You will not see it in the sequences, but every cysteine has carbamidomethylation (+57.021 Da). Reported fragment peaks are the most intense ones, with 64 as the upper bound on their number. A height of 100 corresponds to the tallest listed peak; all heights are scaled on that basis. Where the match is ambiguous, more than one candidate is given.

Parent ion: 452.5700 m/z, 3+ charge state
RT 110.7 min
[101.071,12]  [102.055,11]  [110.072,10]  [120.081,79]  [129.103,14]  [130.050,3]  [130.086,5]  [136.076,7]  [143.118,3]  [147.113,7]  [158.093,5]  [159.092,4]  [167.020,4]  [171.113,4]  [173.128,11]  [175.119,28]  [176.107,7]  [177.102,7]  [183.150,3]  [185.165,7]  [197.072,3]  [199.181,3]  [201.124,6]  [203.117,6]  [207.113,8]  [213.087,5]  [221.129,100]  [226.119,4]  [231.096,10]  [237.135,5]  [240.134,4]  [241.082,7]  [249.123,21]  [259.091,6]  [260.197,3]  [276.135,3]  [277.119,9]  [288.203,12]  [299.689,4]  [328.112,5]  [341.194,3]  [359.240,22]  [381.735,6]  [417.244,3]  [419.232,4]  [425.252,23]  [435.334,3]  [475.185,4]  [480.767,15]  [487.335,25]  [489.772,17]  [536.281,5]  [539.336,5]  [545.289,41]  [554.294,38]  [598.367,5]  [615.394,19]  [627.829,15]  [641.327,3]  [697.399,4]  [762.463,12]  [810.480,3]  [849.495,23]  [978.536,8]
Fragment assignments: 101.07: imm Q, 102.06: imm E, 120.08: imm F, 158.09: y(1)-NH3, 175.12: y(1), 221.13: a(2), 231.10: int EE-CO, 241.08: int EE-H2O, 249.12: b(2), 259.09: int EE, 276.14: int FQ, 277.12: int FE, 288.20: y(2), 299.69: y(5)-NH3^2+, 359.24: y(3), 381.74: y(6)^2+, 425.25: y(7)^2+, 480.77: y(8)-H2O^2+, 487.34: y(4), 489.77: y(8)^2+, 545.29: y(9)-H2O^2+, 554.29: y(9)^2+, 598.37: y(5)-NH3, 615.39: y(5), 627.83: y(10)^2+, 762.46: y(6), 849.50: y(7), 978.54: y(8)
Likeliest peptide: TFEESFQKALR
Assignment confidence: high, 99%
Modifications: none; Explained intensity: 75%; Organism: Homo sapiens; Residues whose order the peaks leave open: none

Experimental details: In terms of species, the sample is from Homo sapiens. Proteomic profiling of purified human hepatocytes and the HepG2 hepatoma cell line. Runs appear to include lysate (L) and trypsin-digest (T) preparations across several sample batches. Conditions of this sample: method: Q Exactive, LC-MS/MS. The digest was prepared with trypsin. Dissociation method: HCD.